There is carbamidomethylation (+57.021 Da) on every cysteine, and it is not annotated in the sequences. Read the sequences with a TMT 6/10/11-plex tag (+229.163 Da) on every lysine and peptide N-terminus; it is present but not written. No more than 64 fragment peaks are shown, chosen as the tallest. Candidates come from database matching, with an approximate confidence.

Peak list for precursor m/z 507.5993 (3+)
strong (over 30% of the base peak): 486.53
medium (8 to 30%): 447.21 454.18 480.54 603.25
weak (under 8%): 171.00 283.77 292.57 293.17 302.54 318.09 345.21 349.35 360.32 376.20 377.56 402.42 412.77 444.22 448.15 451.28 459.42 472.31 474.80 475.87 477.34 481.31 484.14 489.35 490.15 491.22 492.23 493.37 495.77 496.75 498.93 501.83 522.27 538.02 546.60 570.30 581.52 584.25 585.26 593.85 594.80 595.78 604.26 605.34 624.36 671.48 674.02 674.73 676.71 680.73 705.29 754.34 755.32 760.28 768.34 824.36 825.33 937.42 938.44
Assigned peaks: y4 (447.21), y5 (584.25), y5(2+) (292.57), y7 (754.34), y8(2+) (459.42), b2 (491.22), b5 (824.36), b6 (937.42), y4 13C (448.15)
Assignment: M[Oxidation]NLYGIHSGQR, 0.99
Molecular formula: C62[13C]4H106N19[15N]O19S
Precursor error: -0.5 ppm
Matched intensity: 13%
Measured neutral mass: 1519.776 Da

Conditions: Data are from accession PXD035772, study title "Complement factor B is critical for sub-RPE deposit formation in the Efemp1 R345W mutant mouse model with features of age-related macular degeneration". Species sampled: Mus musculus. Peptides were produced with trypsin as the protease. MS/MS on Orbitrap Fusion Lumos, fragmentation by CID. Fragments were measured at unit resolution, so match them within 0.5 m/z.